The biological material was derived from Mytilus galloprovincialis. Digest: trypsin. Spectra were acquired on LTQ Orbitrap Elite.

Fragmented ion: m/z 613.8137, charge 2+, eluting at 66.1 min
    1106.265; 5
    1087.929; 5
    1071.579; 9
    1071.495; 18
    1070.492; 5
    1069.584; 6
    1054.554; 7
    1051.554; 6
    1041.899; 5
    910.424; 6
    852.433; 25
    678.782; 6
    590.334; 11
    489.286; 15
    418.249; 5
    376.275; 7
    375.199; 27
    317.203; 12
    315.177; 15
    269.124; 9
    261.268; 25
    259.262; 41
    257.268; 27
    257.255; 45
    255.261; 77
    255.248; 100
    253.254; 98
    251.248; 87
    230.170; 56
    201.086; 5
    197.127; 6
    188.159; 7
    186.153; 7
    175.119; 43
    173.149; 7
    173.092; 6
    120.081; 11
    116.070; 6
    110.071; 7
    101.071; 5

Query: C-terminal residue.
R, that is, arginine.

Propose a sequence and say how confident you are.
(+229.16)-STATFDAER (high)

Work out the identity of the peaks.
immonium F = 120.08, y1 = 175.12, tag ion = 230.17, b1 = 317.20, y3 = 375.20, b2 = 418.25, b3 = 489.29, b4 = 590.33, b6 = 852.43, y8 = 910.42